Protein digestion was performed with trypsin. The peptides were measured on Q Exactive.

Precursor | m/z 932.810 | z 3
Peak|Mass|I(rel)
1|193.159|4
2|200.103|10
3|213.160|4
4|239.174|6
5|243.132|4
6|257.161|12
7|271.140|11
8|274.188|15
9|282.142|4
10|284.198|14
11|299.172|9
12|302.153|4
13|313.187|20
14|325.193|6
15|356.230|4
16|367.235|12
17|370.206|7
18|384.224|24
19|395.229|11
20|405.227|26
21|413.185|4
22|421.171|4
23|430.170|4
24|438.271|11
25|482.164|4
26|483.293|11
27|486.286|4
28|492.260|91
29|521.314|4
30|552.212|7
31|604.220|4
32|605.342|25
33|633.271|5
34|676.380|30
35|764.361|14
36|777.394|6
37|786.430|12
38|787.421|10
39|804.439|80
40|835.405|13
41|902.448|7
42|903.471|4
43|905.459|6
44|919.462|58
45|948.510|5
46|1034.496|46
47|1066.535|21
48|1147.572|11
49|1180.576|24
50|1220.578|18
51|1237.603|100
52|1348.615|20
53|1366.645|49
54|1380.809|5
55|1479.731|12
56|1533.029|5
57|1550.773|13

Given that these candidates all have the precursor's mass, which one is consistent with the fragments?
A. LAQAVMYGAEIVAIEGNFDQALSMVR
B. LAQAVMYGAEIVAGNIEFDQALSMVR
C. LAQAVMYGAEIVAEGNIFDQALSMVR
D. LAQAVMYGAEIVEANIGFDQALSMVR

The answer is A.

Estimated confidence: very high
Peak annotations: {"int AQ": 200.103, "int IV": 213.160, "int EI": 243.132, "y2-NH3+": 257.161, "int AQA": 271.140, "y2+": 274.188, "int IVA": 284.198, "int QAV": 299.172, "int AVM": 302.153, "b3+": 313.187, "a4+": 356.230, "int AQAV": 370.206, "b4+": 384.224, "y3+": 405.227, "int YGAE": 421.171, "b5+": 483.293, "y4+": 492.260, "y5+": 605.342, "y6+": 676.380, "b7+": 777.394, "y7-H2O+": 786.430, "y7-NH3+": 787.421, "y7+": 804.439, "y8-NH3+": 902.448, "b9+": 905.459, "y8+": 919.462, "b10+": 1034.496, "y9+": 1066.535, "b11+": 1147.572, "y10+": 1180.576, "y11-NH3+": 1220.578, "y11+": 1237.603, "y12-H2O+": 1348.615, "y12+": 1366.645, "y13+": 1479.731, "y14+": 1550.773}